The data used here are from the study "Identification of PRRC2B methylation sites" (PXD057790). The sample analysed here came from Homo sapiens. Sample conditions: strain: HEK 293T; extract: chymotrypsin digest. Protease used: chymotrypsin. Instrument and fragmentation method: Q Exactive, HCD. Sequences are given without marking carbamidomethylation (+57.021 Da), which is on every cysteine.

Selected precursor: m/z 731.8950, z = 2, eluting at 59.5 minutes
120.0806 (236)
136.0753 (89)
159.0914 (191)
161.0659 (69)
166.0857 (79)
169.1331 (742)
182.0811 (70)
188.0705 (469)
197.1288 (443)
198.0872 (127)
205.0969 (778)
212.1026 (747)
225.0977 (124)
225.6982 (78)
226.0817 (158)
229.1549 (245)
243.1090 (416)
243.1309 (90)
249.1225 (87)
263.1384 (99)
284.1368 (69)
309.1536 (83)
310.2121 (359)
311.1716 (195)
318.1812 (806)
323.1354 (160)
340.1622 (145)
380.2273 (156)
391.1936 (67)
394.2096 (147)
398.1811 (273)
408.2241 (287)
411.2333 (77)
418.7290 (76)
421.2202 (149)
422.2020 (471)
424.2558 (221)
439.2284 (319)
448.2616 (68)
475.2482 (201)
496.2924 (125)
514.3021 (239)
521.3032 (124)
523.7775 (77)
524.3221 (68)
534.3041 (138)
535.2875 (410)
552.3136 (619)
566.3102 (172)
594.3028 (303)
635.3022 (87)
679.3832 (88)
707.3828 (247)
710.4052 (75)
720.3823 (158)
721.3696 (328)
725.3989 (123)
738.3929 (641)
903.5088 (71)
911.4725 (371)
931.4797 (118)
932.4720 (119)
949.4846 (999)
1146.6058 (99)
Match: QNPVIWPNPVIW 0.70; else QNPVIWPNPIVW 0.30
Identified fragments, assuming the first:
ion	m/z
immonium W	159.0914
internal PV-CO	169.1331
internal PV	197.1288
y1	205.0969
internal NP	212.1026
b2-H2O	225.0977
b2-NH3	226.0817
b2	243.1090
internal WP	284.1368
internal PNP	309.1536
internal PVI	310.2121
internal NPV	311.1716
y2	318.1812
b3-NH3	323.1354
b3	340.1622
internal WPN	398.1811
internal PNPV	408.2241
a4	411.2333
b4-H2O	421.2202
b4-NH3	422.2020
internal NPVI	424.2558
b4	439.2284
y4-H2O	496.2924
y4	514.3021
a5	524.3221
b5-H2O	534.3041
b5-NH3	535.2875
b5	552.3136
internal PVIWPN	707.3828
b6-H2O	720.3823
b6-NH3	721.3696
y6	725.3989
b6	738.3929
y7	911.4725
b8-H2O	931.4797
b8-NH3	932.4720
b8	949.4846